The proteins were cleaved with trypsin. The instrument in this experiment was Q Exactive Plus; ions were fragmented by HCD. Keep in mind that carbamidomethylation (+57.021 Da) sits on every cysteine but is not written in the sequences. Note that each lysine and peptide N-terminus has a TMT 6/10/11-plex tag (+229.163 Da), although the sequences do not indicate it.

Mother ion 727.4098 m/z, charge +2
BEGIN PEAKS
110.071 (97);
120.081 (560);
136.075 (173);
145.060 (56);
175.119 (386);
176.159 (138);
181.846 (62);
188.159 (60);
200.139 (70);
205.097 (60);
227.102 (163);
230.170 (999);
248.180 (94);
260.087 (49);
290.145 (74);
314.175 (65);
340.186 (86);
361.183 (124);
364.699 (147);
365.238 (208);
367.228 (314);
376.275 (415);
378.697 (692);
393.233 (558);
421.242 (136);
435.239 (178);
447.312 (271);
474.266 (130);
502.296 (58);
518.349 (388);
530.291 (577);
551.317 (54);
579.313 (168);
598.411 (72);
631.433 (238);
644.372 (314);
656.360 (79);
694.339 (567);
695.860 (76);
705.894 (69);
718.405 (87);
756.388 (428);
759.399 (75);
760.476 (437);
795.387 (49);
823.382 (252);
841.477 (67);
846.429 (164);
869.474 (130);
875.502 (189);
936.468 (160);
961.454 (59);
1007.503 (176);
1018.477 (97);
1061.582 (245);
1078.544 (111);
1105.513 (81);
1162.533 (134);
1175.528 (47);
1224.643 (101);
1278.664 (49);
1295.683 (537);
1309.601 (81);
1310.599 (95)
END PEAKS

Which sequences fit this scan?
YWDEIAAK
Posterior probability: 99%
Could also be: none close

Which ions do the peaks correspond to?
imm(Y) at 136.075; intact tag at 230.170; a1 at 365.238; y1 at 376.275; b1 at 393.233; y2 at 447.312; y3 at 518.349; a2 at 551.317; b2 at 579.313; y4 at 631.433; b3 at 694.339; prec-H2O++ at 718.405; y5 at 760.476; a4 at 795.387; b4 at 823.382; y6 at 875.502; b5 at 936.468; b6 at 1007.503; y7 at 1061.582; b7 at 1078.544

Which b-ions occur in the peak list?
b1, b2, b3, b4, b5, b6 and b7.

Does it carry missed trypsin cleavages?
Missed cleavages: none.

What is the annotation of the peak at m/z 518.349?
The peak at m/z 518.349 is assigned to y3, which represents the last 3 residues (AAK), charge 1+.